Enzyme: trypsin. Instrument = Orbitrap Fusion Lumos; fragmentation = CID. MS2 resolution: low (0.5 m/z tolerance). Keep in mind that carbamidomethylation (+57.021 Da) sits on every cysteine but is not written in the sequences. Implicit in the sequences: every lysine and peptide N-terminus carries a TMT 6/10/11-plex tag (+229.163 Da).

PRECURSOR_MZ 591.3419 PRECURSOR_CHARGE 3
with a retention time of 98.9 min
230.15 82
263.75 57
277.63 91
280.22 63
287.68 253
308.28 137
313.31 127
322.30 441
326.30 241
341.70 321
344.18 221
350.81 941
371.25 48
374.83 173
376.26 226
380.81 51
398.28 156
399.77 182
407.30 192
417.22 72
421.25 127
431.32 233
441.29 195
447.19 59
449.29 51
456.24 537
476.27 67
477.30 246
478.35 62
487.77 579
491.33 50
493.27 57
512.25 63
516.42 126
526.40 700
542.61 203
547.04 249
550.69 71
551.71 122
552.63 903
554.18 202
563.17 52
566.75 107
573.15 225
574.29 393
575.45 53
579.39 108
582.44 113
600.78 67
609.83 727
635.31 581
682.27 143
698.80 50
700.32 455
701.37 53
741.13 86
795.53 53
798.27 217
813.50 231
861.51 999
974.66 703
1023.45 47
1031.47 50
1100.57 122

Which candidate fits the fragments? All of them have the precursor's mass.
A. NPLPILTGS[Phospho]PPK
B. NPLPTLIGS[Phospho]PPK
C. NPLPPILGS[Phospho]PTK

It is C, NPLPPILGS[Phospho]PTK.

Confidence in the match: very strong, 99%
Annotated peaks: 277.63 b3++ | 287.68 y3++ | 322.30 y4-H3PO4++ | 326.30 b4++ | 344.18 b1 | 350.81 y5-H3PO4++ | 371.25 y4++ | 374.83 b5++ | 376.26 y1 | 399.77 y5++ | 407.30 y6-H3PO4++ | 431.32 b6++ | 441.29 b2 | 447.19 y6-H2O++ | 456.24 y6++ | 477.30 y2 | 478.35 y2 isotope | 487.77 b7++ | 512.25 y8-H3PO4++ | 516.42 b8++ | 526.40 a3 | 550.69 b9-H3PO4++ | 554.18 b3 | 574.29 y3 | 575.45 y3 isotope | 600.78 y9-H2O++ | 609.83 y9++ | 698.80 b11++ | 700.32 y5-H3PO4 | 701.37 y5-H3PO4 isotope | 798.27 y5 | 813.50 y6-H3PO4 | 861.51 b6 | 974.66 b7 | 1031.47 b8 | 1100.57 b9-H3PO4